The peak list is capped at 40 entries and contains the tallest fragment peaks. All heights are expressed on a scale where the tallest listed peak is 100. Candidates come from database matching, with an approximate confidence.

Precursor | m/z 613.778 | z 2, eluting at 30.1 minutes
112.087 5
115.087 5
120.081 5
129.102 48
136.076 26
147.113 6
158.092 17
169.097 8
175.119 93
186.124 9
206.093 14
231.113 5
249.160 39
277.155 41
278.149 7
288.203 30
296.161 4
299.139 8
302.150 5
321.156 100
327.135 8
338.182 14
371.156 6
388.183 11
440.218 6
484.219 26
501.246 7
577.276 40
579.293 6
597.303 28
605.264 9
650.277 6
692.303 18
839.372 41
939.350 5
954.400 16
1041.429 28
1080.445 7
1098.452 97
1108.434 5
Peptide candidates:
  KGSDFDC[Carbamidomethyl]ELR	firm
Modifications: carbamidomethylation on C7
Theoretical neutral mass: 1225.5397 Da
Bonds covered: 8 of 9
Taxon: Homo sapiens
Measured neutral mass: 1225.541 Da
Stretches of unproven order: C7-E8
Fragment annotation:
112.087 5 = immonium R-NH3
115.087 5 = n/a
120.081 5 = immonium F
129.102 48 = n/a
136.076 26 = n/a
147.113 6 = n/a
158.092 17 = y1-NH3
169.097 8 = b2-NH3
175.119 93 = y1
186.124 9 = b2
206.093 14 = n/a
231.113 5 = n/a
249.160 39 = n/a
277.155 41 = n/a
278.149 7 = n/a
288.203 30 = y2
296.161 4 = n/a
299.139 8 = n/a
302.150 5 = n/a
321.156 100 = n/a
327.135 8 = n/a
338.182 14 = n/a
371.156 6 = b4-NH3
388.183 11 = b4
440.218 6 = n/a
484.219 26 = n/a
501.246 7 = n/a
577.276 40 = y4
579.293 6 = n/a
597.303 28 = n/a
605.264 9 = precursor-NH3^2
650.277 6 = b6
692.303 18 = y5
839.372 41 = y6
939.350 5 = b8
954.400 16 = y7
1041.429 28 = y8
1080.445 7 = y9-H2O
1098.452 97 = y9
1108.434 5 = n/a

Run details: Species of origin: Homo sapiens. Sample conditions: clinical group: histologically normal; time: adult; material: colon; extract: basic reversed-phase peptide fractionation; method: basic reversed-phase fractionation, LTQ Orbitrap Elite; fraction: 15. The data were collected using HCD fragmentation.